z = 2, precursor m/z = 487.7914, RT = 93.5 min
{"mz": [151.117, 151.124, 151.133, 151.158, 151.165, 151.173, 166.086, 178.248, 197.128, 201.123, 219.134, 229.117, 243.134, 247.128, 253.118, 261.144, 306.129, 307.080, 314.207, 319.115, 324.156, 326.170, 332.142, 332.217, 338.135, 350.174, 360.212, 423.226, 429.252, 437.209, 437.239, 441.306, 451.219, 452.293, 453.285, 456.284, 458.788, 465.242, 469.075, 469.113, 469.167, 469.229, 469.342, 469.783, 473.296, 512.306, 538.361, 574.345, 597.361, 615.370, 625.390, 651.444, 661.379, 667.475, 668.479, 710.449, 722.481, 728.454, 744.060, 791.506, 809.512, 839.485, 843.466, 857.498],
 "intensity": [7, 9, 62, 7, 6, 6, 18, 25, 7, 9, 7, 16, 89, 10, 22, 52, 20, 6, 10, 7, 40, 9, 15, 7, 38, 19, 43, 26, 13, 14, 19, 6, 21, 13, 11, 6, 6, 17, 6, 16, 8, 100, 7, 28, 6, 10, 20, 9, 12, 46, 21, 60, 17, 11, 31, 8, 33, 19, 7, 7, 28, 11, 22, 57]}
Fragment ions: 201.12 [b2] | 229.12 [y2-H2O] | 247.13 [y2] | 314.21 [b3] | 360.21 [y3] | 473.30 [y4] | 574.35 [y5] | 597.36 [b6-H2O] | 615.37 [b6] | 661.38 [y6] | 710.45 [b7-H2O] | 728.45 [b7] | 839.49 [b8-H2O] | 857.50 [b8]
Proposed peptide: SLISTILEV 99%
Calculated monoisotopic mass: 973.5696 Da; Backbone bonds with an ion: 7 of 8; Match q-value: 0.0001; Protein: Phospholipase A-2-activating protein (PLAA, Q9Y263); Residues: 727-735; Taxon: Homo sapiens; Observed mass: 973.568 Da

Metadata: The material is from Homo sapiens. The sample: material: CD34-enriched hematopoietic progenitor cells from mobilized blood; clinical group: benign (no hematological malignancy); extract: HLA class I peptides (W6/32 immunoaffinity); method: nano-LC-MS/MS, Orbitrap Fusion Lumos, CID, positive. No protease digestion was performed before the peptides were measured. Fragmentation technique: CID.